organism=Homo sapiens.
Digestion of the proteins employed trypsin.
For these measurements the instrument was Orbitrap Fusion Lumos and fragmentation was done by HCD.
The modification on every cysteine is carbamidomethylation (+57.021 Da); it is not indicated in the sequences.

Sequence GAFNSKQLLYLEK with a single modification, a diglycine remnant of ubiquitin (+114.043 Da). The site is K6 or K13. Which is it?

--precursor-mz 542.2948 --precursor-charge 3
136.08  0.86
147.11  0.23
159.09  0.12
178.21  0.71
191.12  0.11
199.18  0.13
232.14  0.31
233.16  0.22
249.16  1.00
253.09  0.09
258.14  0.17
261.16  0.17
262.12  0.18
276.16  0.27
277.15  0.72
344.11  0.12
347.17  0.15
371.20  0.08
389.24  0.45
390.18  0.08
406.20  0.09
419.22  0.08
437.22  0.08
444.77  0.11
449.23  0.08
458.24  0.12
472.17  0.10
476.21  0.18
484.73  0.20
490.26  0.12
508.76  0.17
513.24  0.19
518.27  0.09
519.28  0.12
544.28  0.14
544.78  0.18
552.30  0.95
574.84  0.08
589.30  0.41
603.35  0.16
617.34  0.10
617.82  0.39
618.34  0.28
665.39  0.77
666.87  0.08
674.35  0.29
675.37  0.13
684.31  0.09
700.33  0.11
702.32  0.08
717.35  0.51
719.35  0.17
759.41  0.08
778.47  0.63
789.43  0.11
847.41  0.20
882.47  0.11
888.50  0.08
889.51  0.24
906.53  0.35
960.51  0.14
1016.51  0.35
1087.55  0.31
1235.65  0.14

The observation of y4 at 552.30, y5 at 665.39 and y6 at 778.47 is consistent with K6 and inconsistent with K13. The peptide is GAFNSK(gg)QLLYLEK; the site is K6.

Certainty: 0.99
Interpreted peaks: 136.08 (immonium Y) | 147.11 (y1) | 258.14 (y2-18) | 276.16 (y2) | 389.24 (y3) | 390.18 (b4) | 406.20 (int YLE) | 444.77 (y7-18(2+)) | 458.24 (int SK(gg)Q) | 519.28 (int LYLE) | 552.30 (y4) | 665.39 (y5) | 666.87 (y10-17(2+)) | 675.37 (b11(2+)) | 702.32 (b6-17) | 719.35 (b6) | 778.47 (y6) | 847.41 (b7) | 889.51 (y7-17) | 906.53 (y7)